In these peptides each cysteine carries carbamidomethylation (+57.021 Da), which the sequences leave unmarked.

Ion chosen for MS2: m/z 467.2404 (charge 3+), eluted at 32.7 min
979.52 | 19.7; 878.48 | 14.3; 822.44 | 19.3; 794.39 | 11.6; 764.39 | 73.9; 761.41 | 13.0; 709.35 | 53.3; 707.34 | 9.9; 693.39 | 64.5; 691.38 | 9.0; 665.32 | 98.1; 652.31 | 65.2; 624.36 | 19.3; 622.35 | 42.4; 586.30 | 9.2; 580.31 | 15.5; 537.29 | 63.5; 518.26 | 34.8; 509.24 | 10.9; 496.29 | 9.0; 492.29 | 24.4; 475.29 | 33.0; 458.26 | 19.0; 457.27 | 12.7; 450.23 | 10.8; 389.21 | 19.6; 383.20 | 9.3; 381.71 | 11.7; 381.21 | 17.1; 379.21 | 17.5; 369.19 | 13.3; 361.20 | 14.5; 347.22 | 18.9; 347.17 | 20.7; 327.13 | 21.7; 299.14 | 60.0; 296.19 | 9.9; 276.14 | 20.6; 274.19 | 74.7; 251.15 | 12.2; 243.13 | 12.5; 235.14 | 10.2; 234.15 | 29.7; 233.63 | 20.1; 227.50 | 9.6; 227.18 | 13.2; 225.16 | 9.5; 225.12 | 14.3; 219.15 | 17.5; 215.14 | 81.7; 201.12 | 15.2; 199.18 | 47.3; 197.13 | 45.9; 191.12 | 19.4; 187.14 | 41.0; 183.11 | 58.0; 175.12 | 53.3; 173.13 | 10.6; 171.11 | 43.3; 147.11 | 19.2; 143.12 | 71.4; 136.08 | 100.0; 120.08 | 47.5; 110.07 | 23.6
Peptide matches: {"(pyro)-QVEDALHQLHAR": 0.90}
Modifications: cyclisation to pyroglutamate on the N-terminus
Theoretical neutral mass: 1398.7004 Da
Mass error: -0.7 ppm
Intensity explained: 11%
Bonds covered: 4 of 11
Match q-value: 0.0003
Source protein: 26S proteasome non-ATPase regulatory subunit 9 (PSMD9, Q3SZ19)
Location: 92-103
Neutral mass: 1398.699 Da
Order not fixed by the main ion series: Q1-L6, L9-A11
Fragment matches:
mz,ion
183.11,a(2)
175.12,y(1)
110.07,H immonium
624.36,y(5)
381.21,y(6)^2
761.41,y(6)
586.30,y(10)-H2O^2
496.29,y(4)
Another precursor seems to contribute: GIVFEDVR (2+, m/z 467.75): b(2) 171.11, y(2) 274.19, y(3) 389.21, y(4) 518.26, y(5) 665.32, y(6) 764.39

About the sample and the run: The sample under study is from Bos taurus. Recorded for this sample: strain: Holstein; material: rumen epithelium. The protease used was trypsin. Recorded with HCD fragmentation (instrument: Q Exactive HF).